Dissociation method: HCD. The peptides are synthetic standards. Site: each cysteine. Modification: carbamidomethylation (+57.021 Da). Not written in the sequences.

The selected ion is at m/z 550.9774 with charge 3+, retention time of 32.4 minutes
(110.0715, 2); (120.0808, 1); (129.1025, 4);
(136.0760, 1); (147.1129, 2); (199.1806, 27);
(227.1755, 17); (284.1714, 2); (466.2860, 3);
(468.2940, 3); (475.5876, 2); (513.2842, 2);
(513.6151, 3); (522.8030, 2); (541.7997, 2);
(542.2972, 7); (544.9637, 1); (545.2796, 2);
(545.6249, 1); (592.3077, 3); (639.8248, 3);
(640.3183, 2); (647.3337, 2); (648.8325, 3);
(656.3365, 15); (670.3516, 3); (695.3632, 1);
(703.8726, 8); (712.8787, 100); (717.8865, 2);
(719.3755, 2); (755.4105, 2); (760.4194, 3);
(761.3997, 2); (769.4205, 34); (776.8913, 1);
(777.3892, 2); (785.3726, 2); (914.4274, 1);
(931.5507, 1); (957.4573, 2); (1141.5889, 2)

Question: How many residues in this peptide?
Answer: The peptide is 14 residues long.

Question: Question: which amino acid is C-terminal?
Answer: It is lysine (K).

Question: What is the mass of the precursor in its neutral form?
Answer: With 1.00728 as the proton mass, (m/z − 1.00728) × 3 = 1649.910 Da.

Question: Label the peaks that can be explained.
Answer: y1 +K at 147.11, y2 +H at 284.17, y4 +LA at 468.29, y6 +SD at 670.35, y7 +D at 785.37, y8 +E at 914.43, y11^2 +QRI at 656.34, y12^2 +L at 712.88, y12^3 at 475.59, y13^2 +L at 769.42, y13^3 at 513.28, b2 +IL at 227.18, y1-18 at 129.10, y11-18^2 at 647.33, y12-18^2 at 703.87, y13-18^2 at 760.42, a2 at 199.18, H immonium at 110.07, y13^3 isotope at 513.62

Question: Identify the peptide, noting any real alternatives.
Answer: ILLQRIEDSDLAHK - almost certain, 99%